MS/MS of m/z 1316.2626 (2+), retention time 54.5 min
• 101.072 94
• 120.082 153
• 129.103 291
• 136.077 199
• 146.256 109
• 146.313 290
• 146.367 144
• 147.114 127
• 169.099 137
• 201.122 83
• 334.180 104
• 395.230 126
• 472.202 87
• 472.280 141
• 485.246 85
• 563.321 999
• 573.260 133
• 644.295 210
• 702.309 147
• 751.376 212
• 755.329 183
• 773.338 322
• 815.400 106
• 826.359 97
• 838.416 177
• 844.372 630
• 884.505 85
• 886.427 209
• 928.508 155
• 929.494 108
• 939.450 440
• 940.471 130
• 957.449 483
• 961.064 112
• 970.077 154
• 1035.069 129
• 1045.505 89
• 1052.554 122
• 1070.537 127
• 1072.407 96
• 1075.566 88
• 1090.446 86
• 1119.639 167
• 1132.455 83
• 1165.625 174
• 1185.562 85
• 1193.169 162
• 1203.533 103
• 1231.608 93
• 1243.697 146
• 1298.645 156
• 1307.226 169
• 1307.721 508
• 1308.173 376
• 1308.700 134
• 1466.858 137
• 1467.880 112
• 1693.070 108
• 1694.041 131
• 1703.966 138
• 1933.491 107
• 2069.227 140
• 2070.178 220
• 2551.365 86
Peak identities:
147.114,y1
395.230,y3
563.321,y5
751.376,y7
838.416,y8
939.450,y9
1052.554,y10
1165.625,y11
1703.966,y16
472.280,b4
928.508,b8
1466.858,b13
1035.069,b19(2+)
129.103,y1-H2O
961.064,b18-NH3(2+)
1307.226,p-H2O(2+)
1307.721,p-NH3(2+)
120.082,Imm-F
Possible identities:
- ITKEEIVDALRVVLLTSGMPAFTK (very likely, 90%)
Molecular formula: C119H203N29O35S; Monoisotopic mass: 2630.4717 Da; Cleavages seen: 10 of 23; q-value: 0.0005; Protein: Carboxymuconolactone decarboxylase-like domain-containing protein (MMP1156, Q6LY37); Taxon: Methanococcus maripaludis; Observed mass: 2630.511 Da; Order taken from the database: I1-E4, E5-D8, A9-V13, G18-M19, P20-A21, F22-T23

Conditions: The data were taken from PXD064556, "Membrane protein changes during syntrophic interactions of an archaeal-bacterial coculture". Organisms in this study: Nitratidesulfovibrio vulgaris str. Hildenborough and Methanococcus maripaludis S2. Conditions of this sample: material: whole cells; medium: CCMA medium, anaerobic, 37 °C; time: stationary phase. Digestion was done with trypsin. Fragmentation was carried out by HCD, with Orbitrap Exploris 480 as the instrument.